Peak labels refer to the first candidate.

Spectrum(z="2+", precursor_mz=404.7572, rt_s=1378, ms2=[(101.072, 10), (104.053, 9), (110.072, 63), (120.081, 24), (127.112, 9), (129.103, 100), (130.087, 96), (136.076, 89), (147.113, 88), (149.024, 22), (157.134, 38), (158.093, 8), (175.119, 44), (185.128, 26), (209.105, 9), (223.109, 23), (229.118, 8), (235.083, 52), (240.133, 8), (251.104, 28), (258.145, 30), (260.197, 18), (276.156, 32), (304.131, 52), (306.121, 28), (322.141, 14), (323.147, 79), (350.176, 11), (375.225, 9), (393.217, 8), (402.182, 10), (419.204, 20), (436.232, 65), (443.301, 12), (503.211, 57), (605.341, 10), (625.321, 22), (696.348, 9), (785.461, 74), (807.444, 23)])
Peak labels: 147.113 y1; 260.197 y2; 323.147 b3; 436.232 b4; 129.103 y1-H2O; 130.087 y1-NH3; 235.083 b2-NH3; 306.121 b3-NH3; 419.204 b4-NH3; 110.072 imm(H)
Candidate: NHALIIK
Match confidence: probable
Other contenders: n/a
Mods: none; Explained intensity: 46%; Bond coverage: 4 of 6; Observed mass: 807.500 Da; Stretches of unproven order: N1-A3

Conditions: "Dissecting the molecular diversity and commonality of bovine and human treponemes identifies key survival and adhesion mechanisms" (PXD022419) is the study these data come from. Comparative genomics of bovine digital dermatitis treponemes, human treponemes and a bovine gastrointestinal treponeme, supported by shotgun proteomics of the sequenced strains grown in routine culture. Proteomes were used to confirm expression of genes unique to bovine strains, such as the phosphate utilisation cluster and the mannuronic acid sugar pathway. The sample: material: cell pellet. Proteolysis: trypsin. Instrument of acquisition: Q Exactive.